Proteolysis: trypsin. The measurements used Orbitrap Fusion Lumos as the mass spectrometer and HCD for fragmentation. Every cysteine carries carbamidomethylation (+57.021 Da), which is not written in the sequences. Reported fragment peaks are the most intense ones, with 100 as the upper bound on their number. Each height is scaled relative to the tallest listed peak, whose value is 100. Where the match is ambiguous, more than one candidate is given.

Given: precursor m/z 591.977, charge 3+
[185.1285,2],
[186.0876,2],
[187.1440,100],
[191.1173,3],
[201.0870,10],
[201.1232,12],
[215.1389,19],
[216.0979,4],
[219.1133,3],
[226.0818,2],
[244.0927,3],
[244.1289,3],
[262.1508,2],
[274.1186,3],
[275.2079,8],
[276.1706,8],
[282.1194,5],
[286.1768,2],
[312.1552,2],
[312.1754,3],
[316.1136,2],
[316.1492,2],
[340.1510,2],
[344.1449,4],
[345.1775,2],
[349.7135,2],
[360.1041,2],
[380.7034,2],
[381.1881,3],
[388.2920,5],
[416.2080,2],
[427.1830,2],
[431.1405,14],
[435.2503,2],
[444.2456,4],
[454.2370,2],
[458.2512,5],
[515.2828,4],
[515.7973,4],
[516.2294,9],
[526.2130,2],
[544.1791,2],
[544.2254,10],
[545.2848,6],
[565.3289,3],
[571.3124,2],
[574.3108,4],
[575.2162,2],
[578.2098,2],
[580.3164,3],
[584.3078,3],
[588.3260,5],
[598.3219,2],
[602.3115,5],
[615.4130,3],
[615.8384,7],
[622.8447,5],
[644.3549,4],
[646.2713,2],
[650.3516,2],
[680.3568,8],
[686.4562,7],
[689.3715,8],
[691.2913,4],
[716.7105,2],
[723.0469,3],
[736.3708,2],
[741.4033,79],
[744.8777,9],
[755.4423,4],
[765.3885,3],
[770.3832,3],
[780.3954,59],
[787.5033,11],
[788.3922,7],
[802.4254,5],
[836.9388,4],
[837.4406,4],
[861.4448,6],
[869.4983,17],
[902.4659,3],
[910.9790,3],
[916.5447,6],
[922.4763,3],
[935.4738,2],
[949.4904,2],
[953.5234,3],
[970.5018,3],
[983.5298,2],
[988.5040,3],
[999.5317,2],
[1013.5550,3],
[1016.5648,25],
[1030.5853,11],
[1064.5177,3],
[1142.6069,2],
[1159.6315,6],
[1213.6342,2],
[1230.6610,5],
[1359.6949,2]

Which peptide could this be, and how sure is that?
TLAEDDIFKPVSPWR
Conf.: near certain

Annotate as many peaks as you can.
185.1285 [LA internal], 187.1440 [a2], 201.0870 [AE internal], 215.1389 [b2], 276.1706 [FK internal], 286.1768 [b3], 316.1136 [AED internal], 344.1449 [DDI internal], 360.1041 [EDD internal], 431.1405 [AEDD internal], 435.2503 [y7++], 458.2512 [y3], 545.2848 [y4], 565.3289 [y9++], 622.8447 [y10++], 644.3549 [y5], 680.3568 [y11++], 736.3708 [y12-NH3++], 741.4033 [y6], 744.8777 [y12++], 780.3954 [y13++], 836.9388 [y14++], 837.4406 [y14++ iso1], 869.4983 [y7], 999.5317 [y8-NH3], 1016.5648 [y8], 1359.6949 [y11]

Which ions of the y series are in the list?
y3, y4, y5, y6, y7, y8, y9, y10, y11, y12, y13 and y14.

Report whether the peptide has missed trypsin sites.
None present.

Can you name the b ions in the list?
b2 and b3.

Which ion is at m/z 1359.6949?
m/z 1359.6949 is assigned as y11, that is, the last 11 residues (DDIFKPVSPWR), charge 1+.